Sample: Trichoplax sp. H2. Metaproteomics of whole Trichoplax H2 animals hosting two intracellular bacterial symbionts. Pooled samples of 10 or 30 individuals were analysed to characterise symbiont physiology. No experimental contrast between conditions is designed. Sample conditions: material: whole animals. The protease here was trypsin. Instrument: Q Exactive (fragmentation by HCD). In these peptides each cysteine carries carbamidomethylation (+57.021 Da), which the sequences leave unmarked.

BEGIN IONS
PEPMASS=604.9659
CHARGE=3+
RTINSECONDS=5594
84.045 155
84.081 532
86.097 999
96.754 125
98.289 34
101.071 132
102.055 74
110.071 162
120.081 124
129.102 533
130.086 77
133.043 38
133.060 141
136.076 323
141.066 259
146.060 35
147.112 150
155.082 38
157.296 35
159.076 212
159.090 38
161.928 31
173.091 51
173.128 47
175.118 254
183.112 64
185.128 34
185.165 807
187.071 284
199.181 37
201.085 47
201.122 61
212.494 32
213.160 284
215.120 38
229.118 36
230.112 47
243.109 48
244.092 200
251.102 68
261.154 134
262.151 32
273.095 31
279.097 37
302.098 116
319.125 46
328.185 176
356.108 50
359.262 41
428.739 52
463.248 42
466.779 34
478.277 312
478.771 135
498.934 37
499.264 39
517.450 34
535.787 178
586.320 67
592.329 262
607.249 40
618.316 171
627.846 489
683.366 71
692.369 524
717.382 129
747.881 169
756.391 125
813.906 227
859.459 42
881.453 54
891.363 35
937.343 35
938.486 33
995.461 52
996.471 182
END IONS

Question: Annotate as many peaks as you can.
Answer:
175.118  y1
262.151  y2
428.739  y7(2+)
478.277  y8(2+)
535.787  y9(2+)
592.329  y10(2+)
627.846  y11(2+)
692.369  y12(2+)
756.391  y13(2+)
813.906  y14(2+)
187.071  b2
302.098  b3
683.366  y12-H2O(2+)
747.881  y13-NH3(2+)
159.076  a2
173.091  EA-CO internal
185.128  AI internal
201.085  EA internal
201.122  ID-CO internal
229.118  ID internal
244.092  DQ internal
328.185  IDV internal
84.045  immonium E-H2O
86.097  immonium L/I
101.071  immonium Q
102.055  immonium E

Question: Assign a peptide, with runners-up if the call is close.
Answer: {"ADDQEAIDVNRPQVSR": "99%"}

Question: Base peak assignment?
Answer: It is immonium L/I at m/z 86.097: the immonium ion of leucine or isoleucine.

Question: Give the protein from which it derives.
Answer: Echinoderm microtubule-associated protein-like 6 (TRIADDRAFT_51163, B3SCP1, Trichoplax adhaerens), residues 1330 to 1345.